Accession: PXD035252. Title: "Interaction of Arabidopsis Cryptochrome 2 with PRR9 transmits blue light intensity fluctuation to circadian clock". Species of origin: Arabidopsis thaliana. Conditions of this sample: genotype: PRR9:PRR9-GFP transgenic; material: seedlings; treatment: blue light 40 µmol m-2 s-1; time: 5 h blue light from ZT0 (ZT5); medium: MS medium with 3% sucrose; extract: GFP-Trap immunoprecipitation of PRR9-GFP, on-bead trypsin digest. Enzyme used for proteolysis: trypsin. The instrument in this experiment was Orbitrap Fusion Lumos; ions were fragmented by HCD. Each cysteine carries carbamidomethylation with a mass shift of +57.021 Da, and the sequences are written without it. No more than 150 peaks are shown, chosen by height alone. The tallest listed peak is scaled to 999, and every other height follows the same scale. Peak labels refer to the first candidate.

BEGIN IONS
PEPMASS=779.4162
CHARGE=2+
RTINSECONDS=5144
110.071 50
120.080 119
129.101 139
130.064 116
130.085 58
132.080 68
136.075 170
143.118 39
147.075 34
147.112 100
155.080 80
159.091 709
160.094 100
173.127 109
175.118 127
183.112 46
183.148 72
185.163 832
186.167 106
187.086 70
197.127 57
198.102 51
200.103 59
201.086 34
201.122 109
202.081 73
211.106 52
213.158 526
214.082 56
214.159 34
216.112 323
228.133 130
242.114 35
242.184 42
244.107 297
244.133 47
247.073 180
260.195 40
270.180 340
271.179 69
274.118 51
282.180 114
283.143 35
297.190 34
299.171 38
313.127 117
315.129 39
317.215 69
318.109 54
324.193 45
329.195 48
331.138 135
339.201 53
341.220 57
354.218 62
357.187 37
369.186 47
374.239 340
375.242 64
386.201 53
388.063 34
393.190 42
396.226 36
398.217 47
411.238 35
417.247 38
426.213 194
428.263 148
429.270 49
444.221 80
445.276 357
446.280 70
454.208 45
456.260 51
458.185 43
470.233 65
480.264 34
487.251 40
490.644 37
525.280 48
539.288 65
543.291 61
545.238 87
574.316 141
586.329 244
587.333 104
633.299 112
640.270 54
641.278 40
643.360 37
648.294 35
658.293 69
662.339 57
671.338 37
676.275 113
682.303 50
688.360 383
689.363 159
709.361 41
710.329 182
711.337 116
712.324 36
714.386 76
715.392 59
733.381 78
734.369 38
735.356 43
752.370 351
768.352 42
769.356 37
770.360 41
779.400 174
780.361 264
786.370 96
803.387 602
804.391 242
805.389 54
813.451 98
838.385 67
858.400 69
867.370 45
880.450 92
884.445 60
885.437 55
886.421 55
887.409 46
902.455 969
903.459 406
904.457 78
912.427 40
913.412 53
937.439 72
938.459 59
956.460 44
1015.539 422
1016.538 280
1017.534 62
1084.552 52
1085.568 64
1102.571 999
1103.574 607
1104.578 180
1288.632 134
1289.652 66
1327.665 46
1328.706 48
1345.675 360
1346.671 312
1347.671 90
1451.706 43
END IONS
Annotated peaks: 147.112 y1 +K; 260.195 y2 +L; 317.215 y3 +G; 374.239 y4 +G; 445.276 y5 +A; 574.316 y6 +E; 688.360 y7 +N; 803.387 y8 +D; 902.455 y9 +V; 1015.539 y10 +I; 1102.571 y11 +S; 1345.675 y13 +GW; 213.158 b2 +VL; 270.180 b3 +G; 456.260 b4 +W; 543.291 b5 +S; 129.101 y1-H2O; 130.085 y1-NH3; 671.338 y7-NH3; 393.190 y8-H2O(2+); 884.445 y9-H2O; 885.437 y9-NH3; 1084.552 y11-H2O; 1327.665 y13-H2O; 525.280 b5-H2O; 185.163 a2; 242.184 a3; 428.263 a4; 173.127 internal SI-CO; 183.112 internal SI-H2O; 201.086 internal EA; 201.122 internal SI; 216.112 internal GW-CO; 228.133 internal GGL; 244.107 internal GW; 274.118 internal WS; 299.171 internal AGGL; 313.127 internal GWS-H2O; 315.129 internal NEA; 331.138 internal GWS; 444.221 internal LGWS; 458.185 internal VDNE; 159.091 W immonium; 160.094 W immonium isotope; 186.167 a2 isotope; 214.159 b2 isotope; 375.242 y4 isotope; 429.270 a4 isotope; 446.280 y5 isotope; 689.363 y7 isotope; 804.391 y8 isotope; 805.389 y8 2nd isotope; 903.459 y9 isotope; 904.457 y9 2nd isotope; 1016.538 y10 isotope; 1017.534 y10 2nd isotope; 1103.574 y11 isotope; 1104.578 y11 2nd isotope; 1346.671 y13 isotope; 1347.671 y13 2nd isotope
Assignment: VLGWSIVDNEAGGLK
Probability: 0.99
Modified residues: none
Elemental formula: C70H112N18O22
Matched intensity: 65%
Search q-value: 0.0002
Observed mass: 1556.818 Da
Residues whose order the peaks leave open: V1-L2